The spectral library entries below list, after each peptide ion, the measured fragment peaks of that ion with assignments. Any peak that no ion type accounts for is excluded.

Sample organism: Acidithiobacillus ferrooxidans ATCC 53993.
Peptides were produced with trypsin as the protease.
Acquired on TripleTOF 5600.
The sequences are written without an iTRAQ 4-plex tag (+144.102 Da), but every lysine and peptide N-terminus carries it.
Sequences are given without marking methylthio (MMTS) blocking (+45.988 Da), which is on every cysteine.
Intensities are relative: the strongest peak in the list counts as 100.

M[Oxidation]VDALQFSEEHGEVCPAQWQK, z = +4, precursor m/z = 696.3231
101.07 : 12 <imm(Q)>
110.07 : 47 <imm(H)>
145.11 : 27 <whole tag>
159.09 : 34 <imm(W)>
291.21 : 100 <y1>
292.15 : 23 <b1>
297.15 : 13 <int PAQ>
306.12 : 13 <int EHG-H2O>
324.13 : 24 <int EHG>
401.26 : 23 <y2-H2O>
402.24 : 97 <y2-NH3>
419.27 : 45 <y2>
442.24 : 49 <b3-CH4SO>
453.17 : 15 <int EEHG>
506.24 : 42 <b3>
513.28 : 44 <b4-CH4SO>
577.28 : 54 <b4>
605.35 : 78 <y3>
690.36 : 47 <b5>
716.38 : 48 <y4-NH3>
733.40 : 21 <y4>
818.41 : 40 <b6>
965.49 : 12 <b7>
1181.57 : 15 <b9>
1246.61 : 26 <b10-CH4SO>
1310.60 : 27 <b10>
1447.64 : 24 <b11>
1504.69 : 20 <b12>
1633.72 : 40 <b13>
1668.80 : 14 <b14-CH4SO>
1732.79 : 34 <b14>
1881.80 : 22 <b15>
Posterior probability: 99%

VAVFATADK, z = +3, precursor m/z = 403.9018
120.08 : 44 <imm(F)>
145.11 : 41 <whole tag>
216.19 : 19 <a1>
244.18 : 38 <b1>
291.22 : 100 <y1>
315.22 : 61 <b2>
386.29 : 32 <a3>
406.24 : 48 <y2>
414.28 : 91 <b3>
477.28 : 31 <y3>
561.35 : 29 <b4>
578.32 : 8 <y4>
632.38 : 4 <b5>
Posterior probability: 99%

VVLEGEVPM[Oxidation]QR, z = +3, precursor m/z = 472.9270
145.11 : 82 <whole tag>
175.12 : 100 <y1>
244.18 : 82 <b1>
286.15 : 32 <y2-NH3>
303.18 : 39 <y2>
456.33 : 33 <b3>
547.27 : 39 <y4>
587.31 : 58 <y10++>
771.44 : 51 <b6>
Posterior probability: 99%